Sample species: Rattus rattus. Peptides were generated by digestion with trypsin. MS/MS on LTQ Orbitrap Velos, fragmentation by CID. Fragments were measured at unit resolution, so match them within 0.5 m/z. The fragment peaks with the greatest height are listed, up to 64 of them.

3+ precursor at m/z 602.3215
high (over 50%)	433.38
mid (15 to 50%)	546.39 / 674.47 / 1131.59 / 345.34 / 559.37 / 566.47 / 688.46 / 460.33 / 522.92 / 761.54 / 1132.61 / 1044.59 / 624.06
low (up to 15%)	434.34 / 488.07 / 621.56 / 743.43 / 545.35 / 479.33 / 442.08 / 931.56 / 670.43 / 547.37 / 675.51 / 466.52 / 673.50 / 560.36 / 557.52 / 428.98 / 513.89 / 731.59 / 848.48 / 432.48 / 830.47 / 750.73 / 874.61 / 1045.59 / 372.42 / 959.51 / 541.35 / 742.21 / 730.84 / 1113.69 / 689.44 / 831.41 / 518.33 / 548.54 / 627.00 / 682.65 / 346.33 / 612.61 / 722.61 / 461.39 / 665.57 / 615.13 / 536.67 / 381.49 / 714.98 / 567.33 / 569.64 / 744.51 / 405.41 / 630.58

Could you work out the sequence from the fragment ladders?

The precursor sits at m/z 602.3215 with charge 3+, so the neutral mass is 1803.943 Da.

y series from the C-terminal end, starting value H2O + H+ (19.018):
y? 345.34: +326.32 = tentatively Y + Y
y? 460.33: +114.99 = D
y? 559.37: +99.04 = V
y? 688.46: +129.09 = E
y? 848.48: +160.02 = C(+57.02)
y? 931.56: +83.08 = an unresolved gap
y? 1044.59: +113.03 = L/I
y? 1131.59: +87.00 = S
The last y ion falls 673.36 short of MH+, which corresponds to an unresolved gap

Here is the b series, read from the N-terminus and starting from a proton (1.007):
b1 433.38: +432.37 = Q with the terminal +304.21
b2 546.39: +113.01 = L/I
b3 674.47: +128.08 = Q
b4 761.54: +87.07 = S
b5 874.61: +113.07 = L/I

Combined: (+304.21)-QLQSL[gap 83.08]C(+57.02)EVD[gap 326.32]. These steps give only the mass of each gap. L = Leu or Ile.

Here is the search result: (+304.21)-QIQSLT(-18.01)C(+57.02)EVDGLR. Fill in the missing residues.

Gap 83.08 -> T(-18.01) (83.037)
Gap 326.32 -> GLR (326.207)
Total: 1803.946 Da calculated, 1803.943 Da from the precursor.

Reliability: highly likely, 90%
Assignments:
- 345.34: y3
- 405.41: a1
- 433.38: b1
- 434.34: b1 iso1
- 460.33: y4
- 461.39: y4 iso1
- 466.52: y8++
- 479.33: b6++
- 513.89: y9-H2O++
- 522.92: y9++
- 541.35: y5-H2O
- 546.39: b2
- 547.37: b2 iso1
- 557.52: y10-H2O++
- 559.37: y5
- 560.36: y5 iso1
- 566.47: y10++
- 621.56: y11-H2O++
- 624.06: b8++
- 630.58: y11++
- 670.43: y6-H2O
- 673.50: b9++
- 674.47: b3
- 675.51: b3 iso1
- 688.46: y6
- 689.44: y6 iso1
- 743.43: b4-H2O
- 761.54: b4
- 830.47: y7-H2O
- 848.48: y7
- 874.61: b5
- 931.56: y8
- 1044.59: y9
- 1045.59: y9 iso1
- 1131.59: y10
- 1132.61: y10 iso1